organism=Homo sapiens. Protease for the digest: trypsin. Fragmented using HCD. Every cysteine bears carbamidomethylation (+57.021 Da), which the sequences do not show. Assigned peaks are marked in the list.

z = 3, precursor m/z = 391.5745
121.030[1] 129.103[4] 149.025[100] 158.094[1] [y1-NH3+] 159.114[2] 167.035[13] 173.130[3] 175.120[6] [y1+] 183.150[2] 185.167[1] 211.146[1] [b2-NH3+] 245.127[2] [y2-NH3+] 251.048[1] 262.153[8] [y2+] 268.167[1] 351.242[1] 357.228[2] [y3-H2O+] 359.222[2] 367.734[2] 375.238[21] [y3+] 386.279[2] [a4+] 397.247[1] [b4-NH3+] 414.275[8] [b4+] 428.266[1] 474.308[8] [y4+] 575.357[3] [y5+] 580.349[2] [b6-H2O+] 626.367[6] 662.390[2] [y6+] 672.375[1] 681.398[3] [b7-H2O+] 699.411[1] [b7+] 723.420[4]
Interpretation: KVSVPSTVISR (prob. 0.99)
Modifications: none | Explained intensity: 33% | Protein's organism: Homo sapiens | Neutral mass: 1171.702 Da | Order not shown by the fragments: K1-V4